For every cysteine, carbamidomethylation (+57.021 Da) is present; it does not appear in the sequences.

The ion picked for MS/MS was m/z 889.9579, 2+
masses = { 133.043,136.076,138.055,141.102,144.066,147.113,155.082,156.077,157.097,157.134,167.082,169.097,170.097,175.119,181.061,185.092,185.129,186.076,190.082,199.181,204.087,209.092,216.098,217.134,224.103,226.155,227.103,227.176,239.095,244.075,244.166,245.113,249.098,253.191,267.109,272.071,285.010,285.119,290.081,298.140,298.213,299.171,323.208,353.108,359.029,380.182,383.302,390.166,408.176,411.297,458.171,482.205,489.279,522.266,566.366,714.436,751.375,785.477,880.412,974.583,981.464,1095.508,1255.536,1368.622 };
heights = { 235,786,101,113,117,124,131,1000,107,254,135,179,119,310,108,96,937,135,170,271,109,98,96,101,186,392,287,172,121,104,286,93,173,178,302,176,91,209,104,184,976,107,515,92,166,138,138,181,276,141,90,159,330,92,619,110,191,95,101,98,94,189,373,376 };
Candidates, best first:
1. LALIICNTEFDNLSR 99%
Mods: only the fixed ones
Chemical formula: C77H127N21O25S
Calculated monoisotopic mass: 1777.9033 Da
Error: -1.1 ppm
Explained intensity: 32%
Bonds covered: 10 of 14
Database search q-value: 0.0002
Protein's organism: Equus caballus
Residues the ladder does not order: L1-A2, F10-D11, N12-S14
What each peak is: 175.119 = y1; 489.279 = y4; 751.375 = y6; 880.412 = y7; 981.464 = y8; 1095.508 = y9; 1255.536 = y10; 1368.622 = y11; 185.129 = b2; 298.213 = b3; 411.297 = b4; 157.134 = a2; 383.302 = a4; 133.043 = Imm-C(cam)

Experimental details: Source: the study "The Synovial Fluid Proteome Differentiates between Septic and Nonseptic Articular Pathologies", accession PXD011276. Sample origin: Equus caballus. The proteins were cleaved with trypsin. The measurements were made on Q Exactive.